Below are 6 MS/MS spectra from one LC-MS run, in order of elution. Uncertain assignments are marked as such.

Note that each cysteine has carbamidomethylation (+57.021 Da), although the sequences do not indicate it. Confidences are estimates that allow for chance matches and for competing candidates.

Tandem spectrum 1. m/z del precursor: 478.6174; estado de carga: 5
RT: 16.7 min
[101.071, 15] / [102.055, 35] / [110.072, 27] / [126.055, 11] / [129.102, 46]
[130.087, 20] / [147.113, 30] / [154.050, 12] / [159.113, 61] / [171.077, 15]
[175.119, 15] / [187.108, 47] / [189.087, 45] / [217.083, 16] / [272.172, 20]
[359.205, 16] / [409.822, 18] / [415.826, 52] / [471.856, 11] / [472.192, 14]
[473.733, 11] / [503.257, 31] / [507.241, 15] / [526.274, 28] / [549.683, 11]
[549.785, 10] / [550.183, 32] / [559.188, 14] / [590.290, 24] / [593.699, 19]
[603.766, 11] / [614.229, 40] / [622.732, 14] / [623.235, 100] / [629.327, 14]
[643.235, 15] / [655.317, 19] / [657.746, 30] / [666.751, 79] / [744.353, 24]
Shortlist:
1) SEGKEDVDKM[Oxidation]QVDQEEGGHQK: 0.60
2) other: 0.40
Peak annotations:
[101.071, 15] immonium Q / [102.055, 35] immonium E / [110.072, 27] immonium H / [126.055, 11] none / [129.102, 46] y1-H2O
[130.087, 20] y1-NH3 / [147.113, 30] y1 / [154.050, 12] none / [159.113, 61] none / [171.077, 15] none
[175.119, 15] none / [187.108, 47] none / [189.087, 45] a2 / [217.083, 16] b2 / [272.172, 20] none
[359.205, 16] none / [409.822, 18] none / [415.826, 52] none / [471.856, 11] none / [472.192, 14] none
[473.733, 11] none / [503.257, 31] none / [507.241, 15] none / [526.274, 28] y5 / [549.683, 11] none
[549.785, 10] none / [550.183, 32] none / [559.188, 14] none / [590.290, 24] none / [593.699, 19] none
[603.766, 11] none / [614.229, 40] none / [622.732, 14] none / [623.235, 100] none / [629.327, 14] none
[643.235, 15] none / [655.317, 19] y6 / [657.746, 30] none / [666.751, 79] none / [744.353, 24] none

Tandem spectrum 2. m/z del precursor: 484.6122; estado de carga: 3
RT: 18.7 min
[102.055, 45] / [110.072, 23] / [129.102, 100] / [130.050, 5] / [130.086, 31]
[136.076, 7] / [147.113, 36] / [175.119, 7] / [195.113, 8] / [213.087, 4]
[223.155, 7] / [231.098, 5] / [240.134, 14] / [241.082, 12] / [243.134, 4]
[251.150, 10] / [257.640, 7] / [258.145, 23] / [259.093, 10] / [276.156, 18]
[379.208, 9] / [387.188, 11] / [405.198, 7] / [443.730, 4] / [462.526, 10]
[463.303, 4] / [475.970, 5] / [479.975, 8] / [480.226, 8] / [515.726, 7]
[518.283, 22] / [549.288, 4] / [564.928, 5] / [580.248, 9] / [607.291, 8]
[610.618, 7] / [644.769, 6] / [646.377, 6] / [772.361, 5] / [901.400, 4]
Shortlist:
1) HLIVKDDENIKK: 0.90
Mods: none
Formula: C64H110N18O20
Organism: Mus musculus
Peak annotations:
[102.055, 45] immonium E / [110.072, 23] immonium H / [129.102, 100] y1-H2O / [130.050, 5] none / [130.086, 31] y1-NH3
[136.076, 7] none / [147.113, 36] y1 / [175.119, 7] none / [195.113, 8] none / [213.087, 4] none
[223.155, 7] a2 / [231.098, 5] none / [240.134, 14] none / [241.082, 12] none / [243.134, 4] none
[251.150, 10] b2 / [257.640, 7] none / [258.145, 23] none / [259.093, 10] none / [276.156, 18] none
[379.208, 9] none / [387.188, 11] none / [405.198, 7] none / [443.730, 4] none / [462.526, 10] none
[463.303, 4] b4 / [475.970, 5] none / [479.975, 8] none / [480.226, 8] none / [515.726, 7] none
[518.283, 22] none / [549.288, 4] none / [564.928, 5] none / [580.248, 9] none / [607.291, 8] none
[610.618, 7] none / [644.769, 6] none / [646.377, 6] none / [772.361, 5] none / [901.400, 4] none

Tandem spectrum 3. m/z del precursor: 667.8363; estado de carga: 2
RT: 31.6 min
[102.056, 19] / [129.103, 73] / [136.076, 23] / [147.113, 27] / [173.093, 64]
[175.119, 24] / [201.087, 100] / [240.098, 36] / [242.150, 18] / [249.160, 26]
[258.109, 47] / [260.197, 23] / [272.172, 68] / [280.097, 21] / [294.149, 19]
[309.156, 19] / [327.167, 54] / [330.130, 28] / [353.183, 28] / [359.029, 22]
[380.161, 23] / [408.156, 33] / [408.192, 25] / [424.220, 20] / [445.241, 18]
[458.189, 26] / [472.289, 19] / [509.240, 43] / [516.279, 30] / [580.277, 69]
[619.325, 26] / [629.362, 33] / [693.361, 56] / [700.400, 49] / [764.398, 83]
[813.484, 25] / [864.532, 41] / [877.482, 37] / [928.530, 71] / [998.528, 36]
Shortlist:
1) AEEQLALATNM[Oxidation]K: 0.99
Mods: oxidation on M11
Formula: C55H95N15O21S
Organism: Mus musculus
Peak annotations:
[102.056, 19] immonium E / [129.103, 73] y1-H2O / [136.076, 23] none / [147.113, 27] y1 / [173.093, 64] a2
[175.119, 24] none / [201.087, 100] b2 / [240.098, 36] none / [242.150, 18] none / [249.160, 26] none
[258.109, 47] none / [260.197, 23] none / [272.172, 68] none / [280.097, 21] none / [294.149, 19] y2
[309.156, 19] none / [327.167, 54] none / [330.130, 28] b3 / [353.183, 28] none / [359.029, 22] none
[380.161, 23] none / [408.156, 33] none / [408.192, 25] y3 / [424.220, 20] none / [445.241, 18] y4-CH4SO
[458.189, 26] b4 / [472.289, 19] none / [509.240, 43] y4 / [516.279, 30] y5-CH4SO / [580.277, 69] y5
[619.325, 26] none / [629.362, 33] y6-CH4SO / [693.361, 56] y6 / [700.400, 49] y7-CH4SO / [764.398, 83] y7
[813.484, 25] y8-CH4SO / [864.532, 41] none / [877.482, 37] y8 / [928.530, 71] none / [998.528, 36] none

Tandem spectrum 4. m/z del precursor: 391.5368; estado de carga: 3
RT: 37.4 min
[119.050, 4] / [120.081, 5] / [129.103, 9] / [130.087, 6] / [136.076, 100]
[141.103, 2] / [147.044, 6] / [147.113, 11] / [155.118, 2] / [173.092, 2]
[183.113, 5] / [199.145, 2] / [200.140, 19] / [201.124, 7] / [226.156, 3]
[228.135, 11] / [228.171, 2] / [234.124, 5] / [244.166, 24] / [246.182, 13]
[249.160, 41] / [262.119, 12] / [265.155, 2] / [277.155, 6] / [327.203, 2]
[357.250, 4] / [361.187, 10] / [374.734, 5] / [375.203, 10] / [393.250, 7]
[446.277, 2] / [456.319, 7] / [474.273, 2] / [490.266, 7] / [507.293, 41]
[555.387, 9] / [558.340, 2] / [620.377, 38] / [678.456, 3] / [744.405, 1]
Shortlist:
1) DLAEDAPWKK: 0.90
Mods: none
Formula: C53H81N13O17
Peak annotations:
[119.050, 4] none / [120.081, 5] none / [129.103, 9] y1-H2O / [130.087, 6] y1-NH3 / [136.076, 100] none
[141.103, 2] none / [147.044, 6] none / [147.113, 11] y1 / [155.118, 2] none / [173.092, 2] none
[183.113, 5] none / [199.145, 2] none / [200.140, 19] none / [201.124, 7] a2 / [226.156, 3] none
[228.135, 11] none / [228.171, 2] none / [234.124, 5] none / [244.166, 24] none / [246.182, 13] none
[249.160, 41] none / [262.119, 12] none / [265.155, 2] none / [277.155, 6] none / [327.203, 2] none
[357.250, 4] none / [361.187, 10] none / [374.734, 5] none / [375.203, 10] none / [393.250, 7] none
[446.277, 2] none / [456.319, 7] none / [474.273, 2] none / [490.266, 7] none / [507.293, 41] none
[555.387, 9] none / [558.340, 2] y4 / [620.377, 38] none / [678.456, 3] none / [744.405, 1] y6
Looks chimeric with: NLVVIPK, charge 2, m/z 391.76; its peaks: b2 228.135, y2 244.166, b3 327.203, y3 357.250, y4 456.319, y5 555.387

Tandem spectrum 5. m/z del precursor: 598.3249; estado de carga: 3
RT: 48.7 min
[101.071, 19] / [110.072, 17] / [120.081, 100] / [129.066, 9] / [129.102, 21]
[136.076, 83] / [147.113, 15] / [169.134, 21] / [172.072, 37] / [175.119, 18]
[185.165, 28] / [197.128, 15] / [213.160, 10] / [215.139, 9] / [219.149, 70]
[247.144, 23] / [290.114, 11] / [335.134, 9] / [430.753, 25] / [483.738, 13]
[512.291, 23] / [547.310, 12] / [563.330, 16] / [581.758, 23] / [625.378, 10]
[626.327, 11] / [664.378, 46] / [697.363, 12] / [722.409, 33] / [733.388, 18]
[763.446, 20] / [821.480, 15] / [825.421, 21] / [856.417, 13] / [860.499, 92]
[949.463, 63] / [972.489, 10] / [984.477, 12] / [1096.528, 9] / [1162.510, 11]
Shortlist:
1) KGQTPGGAQFVGLELYK: 0.90
Mods: none
Formula: C82H129N21O24
Organism: Mus musculus
Peak annotations:
[101.071, 19] immonium Q / [110.072, 17] none / [120.081, 100] immonium F / [129.066, 9] none / [129.102, 21] y1-H2O
[136.076, 83] immonium Y / [147.113, 15] y1 / [169.134, 21] none / [172.072, 37] none / [175.119, 18] none
[185.165, 28] none / [197.128, 15] none / [213.160, 10] none / [215.139, 9] none / [219.149, 70] none
[247.144, 23] none / [290.114, 11] none / [335.134, 9] none / [430.753, 25] none / [483.738, 13] none
[512.291, 23] none / [547.310, 12] none / [563.330, 16] none / [581.758, 23] none / [625.378, 10] none
[626.327, 11] b7 / [664.378, 46] none / [697.363, 12] b8 / [722.409, 33] y6 / [733.388, 18] b15-H2O++
[763.446, 20] none / [821.480, 15] y7 / [825.421, 21] b9 / [856.417, 13] none / [860.499, 92] none
[949.463, 63] none / [972.489, 10] b10 / [984.477, 12] none / [1096.528, 9] none / [1162.510, 11] none
Looks chimeric with: GNYPVTGLAFR, charge 2, m/z 597.82; its peaks: b2 172.072, y1 175.119, b3 335.134, y5 563.330, y6 664.378, y7 763.446, y8 860.499

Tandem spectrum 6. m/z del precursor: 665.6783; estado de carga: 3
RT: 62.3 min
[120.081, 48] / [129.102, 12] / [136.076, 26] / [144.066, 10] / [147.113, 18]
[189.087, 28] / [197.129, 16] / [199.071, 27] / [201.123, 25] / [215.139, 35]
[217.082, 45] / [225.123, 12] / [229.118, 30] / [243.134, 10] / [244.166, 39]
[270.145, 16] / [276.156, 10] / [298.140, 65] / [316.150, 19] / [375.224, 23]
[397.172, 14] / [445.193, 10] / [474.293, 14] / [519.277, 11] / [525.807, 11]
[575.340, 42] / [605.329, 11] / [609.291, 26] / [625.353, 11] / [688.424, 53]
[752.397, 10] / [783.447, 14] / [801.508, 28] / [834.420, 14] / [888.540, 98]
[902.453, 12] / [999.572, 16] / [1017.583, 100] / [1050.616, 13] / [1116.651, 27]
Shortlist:
1) SPFADGGLEAPGLSTLLGHR: 0.60
2) TLNTFLLRSEPTACFPK: 0.05
3) other: 0.35
Peak annotations (best match):
[120.081, 48] immonium F / [129.102, 12] none / [136.076, 26] none / [144.066, 10] none / [147.113, 18] none
[189.087, 28] none / [197.129, 16] none / [199.071, 27] none / [201.123, 25] none / [215.139, 35] none
[217.082, 45] none / [225.123, 12] none / [229.118, 30] none / [243.134, 10] none / [244.166, 39] none
[270.145, 16] none / [276.156, 10] none / [298.140, 65] none / [316.150, 19] none / [375.224, 23] none
[397.172, 14] none / [445.193, 10] none / [474.293, 14] none / [519.277, 11] none / [525.807, 11] y10++
[575.340, 42] none / [605.329, 11] none / [609.291, 26] none / [625.353, 11] none / [688.424, 53] none
[752.397, 10] none / [783.447, 14] y7 / [801.508, 28] none / [834.420, 14] none / [888.540, 98] none
[902.453, 12] none / [999.572, 16] none / [1017.583, 100] none / [1050.616, 13] y10 / [1116.651, 27] none

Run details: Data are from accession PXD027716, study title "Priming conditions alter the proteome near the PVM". The sample was taken from Mus musculus. Conditions of this sample: strain: T. gondii ME49 expressing GFP and luciferase; material: bone marrow-derived dendritic cells; treatment: Toxoplasma gondii infection; time: 2 h post-infection. The proteins were cleaved with trypsin. Setup: Q Exactive HF, HCD.